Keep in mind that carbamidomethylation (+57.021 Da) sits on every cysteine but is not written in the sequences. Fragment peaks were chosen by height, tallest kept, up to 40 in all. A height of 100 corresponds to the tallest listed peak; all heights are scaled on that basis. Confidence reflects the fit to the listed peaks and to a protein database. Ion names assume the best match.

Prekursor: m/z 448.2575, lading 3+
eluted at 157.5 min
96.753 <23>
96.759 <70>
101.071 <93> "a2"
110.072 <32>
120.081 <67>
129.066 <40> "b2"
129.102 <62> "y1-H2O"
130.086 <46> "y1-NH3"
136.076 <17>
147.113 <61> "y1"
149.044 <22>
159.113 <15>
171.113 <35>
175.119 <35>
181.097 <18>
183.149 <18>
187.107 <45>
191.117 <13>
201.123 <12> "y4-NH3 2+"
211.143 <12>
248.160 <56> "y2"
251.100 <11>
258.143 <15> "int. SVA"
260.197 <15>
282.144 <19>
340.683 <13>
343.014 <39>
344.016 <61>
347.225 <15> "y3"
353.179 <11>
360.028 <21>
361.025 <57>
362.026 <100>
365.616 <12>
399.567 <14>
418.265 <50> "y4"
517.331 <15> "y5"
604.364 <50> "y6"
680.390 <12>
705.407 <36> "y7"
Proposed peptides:
#1 GAPTTPLTSVAVTK (confident, 99%)
PTMs: none
Calculated monoisotopic mass: 1341.7504 Da
Precursor error: +0.2 ppm
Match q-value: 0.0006
Protein: aldehyde dehydrogenase (NAD(+)) (TRIADDRAFT_35608, B3RRD4)
Precursor neutral mass: 1341.751 Da

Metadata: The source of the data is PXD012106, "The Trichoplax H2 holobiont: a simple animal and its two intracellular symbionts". The sample derives from Trichoplax sp. H2. Recorded for this sample: material: whole animals. Peptides were produced with trypsin as the protease. MS/MS on Q Exactive, fragmentation by HCD.